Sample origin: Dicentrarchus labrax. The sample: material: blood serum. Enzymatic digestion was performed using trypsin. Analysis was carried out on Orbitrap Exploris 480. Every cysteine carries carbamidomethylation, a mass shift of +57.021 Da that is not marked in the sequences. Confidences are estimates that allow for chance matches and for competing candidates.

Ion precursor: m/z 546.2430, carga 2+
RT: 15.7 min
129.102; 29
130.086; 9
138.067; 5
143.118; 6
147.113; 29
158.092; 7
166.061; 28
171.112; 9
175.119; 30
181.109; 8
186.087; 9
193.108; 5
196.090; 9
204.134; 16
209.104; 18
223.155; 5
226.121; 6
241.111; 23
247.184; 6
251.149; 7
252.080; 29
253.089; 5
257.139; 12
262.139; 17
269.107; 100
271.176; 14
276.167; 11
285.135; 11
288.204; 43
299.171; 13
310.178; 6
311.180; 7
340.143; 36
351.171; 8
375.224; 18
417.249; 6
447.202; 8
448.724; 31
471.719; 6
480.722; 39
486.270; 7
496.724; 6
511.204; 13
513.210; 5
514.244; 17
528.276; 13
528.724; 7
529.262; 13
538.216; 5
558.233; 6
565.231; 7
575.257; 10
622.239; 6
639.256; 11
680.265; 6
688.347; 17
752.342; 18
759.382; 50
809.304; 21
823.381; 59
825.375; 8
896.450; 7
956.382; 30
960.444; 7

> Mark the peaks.
y1 +K: 147.113
y2 +G: 204.134
y3 +M(ox): 351.171
y4 +C: 511.204
y5 +Q: 639.256
y6 +L: 752.342
y7 +A: 823.381
y8 +H: 960.444
y8(2+): 480.722
b2 +MH: 269.107
b3 +A: 340.143
y1-H2O: 129.102
y1-NH3: 130.086
y4-CH4SO: 447.202
y5-CH4SO: 575.257
y5-NH3: 622.239
y6-CH4SO: 688.347
y7-CH4SO: 759.382
y8-CH4SO(2+): 448.724
a2: 241.111
precursor-CH4SO(2+): 514.244

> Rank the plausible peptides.
  MHALQCM(ox)GK (confident)

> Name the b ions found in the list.
b2 and b3.

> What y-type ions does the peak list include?
y1, y2, y3, y4, y5, y6, y7 and y8.